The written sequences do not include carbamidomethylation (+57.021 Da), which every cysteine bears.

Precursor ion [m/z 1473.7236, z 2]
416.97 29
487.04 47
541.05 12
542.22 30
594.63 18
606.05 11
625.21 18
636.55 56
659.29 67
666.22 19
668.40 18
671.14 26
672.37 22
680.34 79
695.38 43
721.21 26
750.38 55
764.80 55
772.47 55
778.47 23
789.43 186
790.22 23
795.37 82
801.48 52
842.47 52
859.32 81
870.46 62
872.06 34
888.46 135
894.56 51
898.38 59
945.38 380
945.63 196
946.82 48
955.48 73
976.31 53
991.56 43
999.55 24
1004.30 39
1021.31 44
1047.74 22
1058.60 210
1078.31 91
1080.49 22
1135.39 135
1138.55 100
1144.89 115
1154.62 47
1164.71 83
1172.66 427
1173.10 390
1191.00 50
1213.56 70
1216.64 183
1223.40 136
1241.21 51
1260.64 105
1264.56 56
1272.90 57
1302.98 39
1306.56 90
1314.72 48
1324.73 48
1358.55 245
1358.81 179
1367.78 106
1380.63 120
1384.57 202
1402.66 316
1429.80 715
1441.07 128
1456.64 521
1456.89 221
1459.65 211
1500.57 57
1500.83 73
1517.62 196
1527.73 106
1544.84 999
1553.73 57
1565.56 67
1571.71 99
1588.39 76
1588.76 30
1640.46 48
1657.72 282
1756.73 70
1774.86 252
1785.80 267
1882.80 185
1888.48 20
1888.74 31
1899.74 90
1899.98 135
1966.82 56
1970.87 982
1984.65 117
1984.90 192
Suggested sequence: ADTNLSGPGYANQIDAWNLGVNGGLMGIK
Confidence in the match: 0.99
Chemical formula: C128H200N36O42S | Monoisotopic mass: 2945.4342 Da | Share of listed intensity explained: 63% | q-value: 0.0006 | Species: Acidithiobacillus caldus
Ion assignments: 659.29 b7, 772.47 y8-NH3, 789.43 y8, 795.37 b9-H2O, 870.46 y9-H2O, 888.46 y9, 945.38 y10, 976.31 b10, 1058.60 y11, 1144.89 y22(2+), 1154.62 y12-H2O, 1172.66 y12, 1173.10 y23(2+), 1216.64 y24(2+), 1358.55 y13, 1380.63 y27(2+), 1384.57 b14-H2O, 1402.66 b14, 1429.80 y14, 1500.83 b15-NH3, 1517.62 b15, 1527.73 y15-NH3, 1544.84 y15, 1571.71 b16-NH3, 1588.76 b16, 1657.72 y16, 1756.73 b17-H2O, 1774.86 b17, 1785.80 y17, 1882.80 y18-NH3, 1888.74 b18, 1899.98 y18, 1970.87 y19, 1984.90 b19-NH3

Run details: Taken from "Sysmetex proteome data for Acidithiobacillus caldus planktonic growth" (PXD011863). The material is from Acidithiobacillus caldus. Part of a biomining project studying planktonic and mineral-attached (biofilm) cells of acidophilic bacteria during chalcopyrite bioleaching, alone or in combinations and inoculation orders. This dataset holds proteomes of planktonic Acidithiobacillus caldus cells. Experimental condition: material: planktonic cells. Protease: trypsin. Measurements were performed with LTQ Orbitrap Elite as the instrument. Fragment masses are of low resolution, good to about 0.5 m/z.